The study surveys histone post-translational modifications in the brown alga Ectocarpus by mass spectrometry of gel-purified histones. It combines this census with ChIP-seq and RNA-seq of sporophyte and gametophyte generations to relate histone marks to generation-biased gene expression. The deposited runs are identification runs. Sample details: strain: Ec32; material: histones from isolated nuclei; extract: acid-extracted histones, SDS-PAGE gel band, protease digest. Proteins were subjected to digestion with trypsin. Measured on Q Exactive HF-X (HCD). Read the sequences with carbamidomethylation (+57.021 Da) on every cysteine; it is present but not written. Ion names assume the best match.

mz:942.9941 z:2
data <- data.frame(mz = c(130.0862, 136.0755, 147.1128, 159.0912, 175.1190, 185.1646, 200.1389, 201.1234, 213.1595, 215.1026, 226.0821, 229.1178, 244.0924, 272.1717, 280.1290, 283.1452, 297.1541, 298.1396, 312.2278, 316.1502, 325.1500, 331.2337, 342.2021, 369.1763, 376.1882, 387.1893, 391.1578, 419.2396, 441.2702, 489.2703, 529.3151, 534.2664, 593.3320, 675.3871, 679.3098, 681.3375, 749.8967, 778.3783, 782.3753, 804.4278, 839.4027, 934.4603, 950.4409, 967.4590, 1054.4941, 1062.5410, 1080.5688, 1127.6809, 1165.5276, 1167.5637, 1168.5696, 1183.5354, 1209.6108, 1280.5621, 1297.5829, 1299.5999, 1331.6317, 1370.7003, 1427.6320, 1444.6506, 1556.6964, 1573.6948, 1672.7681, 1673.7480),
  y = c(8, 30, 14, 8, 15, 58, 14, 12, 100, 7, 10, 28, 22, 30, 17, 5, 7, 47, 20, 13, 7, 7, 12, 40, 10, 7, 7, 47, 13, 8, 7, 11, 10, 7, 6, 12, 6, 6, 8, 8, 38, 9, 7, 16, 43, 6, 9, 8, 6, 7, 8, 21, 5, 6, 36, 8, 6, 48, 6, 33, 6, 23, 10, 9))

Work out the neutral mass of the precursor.
1883.974 Da = 2 × (m/z − 1.00728).

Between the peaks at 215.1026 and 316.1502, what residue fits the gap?
Peak-to-peak difference 101.0476; matches threonine (T), residue mass 101.0477.

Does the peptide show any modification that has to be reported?
Yes, record acetylation on the N-terminus.

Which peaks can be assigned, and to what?
130.0862	y1-NH3
136.0755	Y immonium
147.1128	y1
215.1026	b2
298.1396	b3-H2O
316.1502	b3
331.2337	y3
369.1763	b4-H2O
387.1893	b4
593.3320	y5
679.3098	int. PTYSVM
749.8967	y13^2
1062.5410	b10
1370.7003	y12

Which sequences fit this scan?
{"(ac)-ATTAKPTYSVMVFDAIK": "98%"}

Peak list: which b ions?
b2, b3, b4 and b10.

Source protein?
H15 domain-containing protein (Esi_0057_0056, D7G4I5), residues 2 to 18.

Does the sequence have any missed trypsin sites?
Count: 0.

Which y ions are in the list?
y1, y3, y5, y12 and y13.